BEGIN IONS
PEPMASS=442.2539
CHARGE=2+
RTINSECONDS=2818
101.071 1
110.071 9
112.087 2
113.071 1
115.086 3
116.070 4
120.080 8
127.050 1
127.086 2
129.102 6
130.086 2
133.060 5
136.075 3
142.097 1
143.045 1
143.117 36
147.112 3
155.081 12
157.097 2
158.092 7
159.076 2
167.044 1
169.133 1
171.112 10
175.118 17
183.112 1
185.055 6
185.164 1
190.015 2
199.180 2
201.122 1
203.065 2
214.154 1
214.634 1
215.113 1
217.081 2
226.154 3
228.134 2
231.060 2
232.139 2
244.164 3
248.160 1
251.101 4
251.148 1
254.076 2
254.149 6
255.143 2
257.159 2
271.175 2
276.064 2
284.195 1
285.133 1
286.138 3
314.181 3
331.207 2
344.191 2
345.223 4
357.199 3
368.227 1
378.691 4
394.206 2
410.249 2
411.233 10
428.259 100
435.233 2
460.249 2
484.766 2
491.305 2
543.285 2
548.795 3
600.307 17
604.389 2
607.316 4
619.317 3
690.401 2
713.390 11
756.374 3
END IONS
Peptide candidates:
  GLIGDPGVR (almost certain, 99%)
Modified residues: none; Elemental formula: C38H66N12O12; Monoisotopic mass: 882.4923 Da; Backbone bonds with an ion: 6 of 8; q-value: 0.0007; Species: Brugia malayi
Marked peaks:
- 112.087: immonium R-NH3
- 127.086: PG-CO internal
- 129.102: GV-CO internal
- 143.117: a2
- 155.081: PG internal
- 157.097: GV internal
- 158.092: y1-NH3
- 171.112: b2
- 175.118: y1
- 214.634: y4++
- 254.149: PGV internal
- 257.159: y2-NH3
- 284.195: b3
- 286.138: IGD internal
- 314.181: y3-NH3
- 331.207: y3
- 357.199: y7++
- 410.249: y4-H2O
- 411.233: y4-NH3
- 428.259: y4
- 543.285: y5
- 600.307: y6
- 713.390: y7

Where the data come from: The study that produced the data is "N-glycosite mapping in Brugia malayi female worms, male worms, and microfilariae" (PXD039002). The sample was sourced from Brugia malayi. Conditions of this sample: material: microfilariae; time: microfilariae; treatment: PNGase F deglycosylation in 18O water; extract: total tryptic peptides (no enrichment). Proteins were cut into peptides with trypsin. Acquisition details: instrument Q Exactive, fragmentation HCD.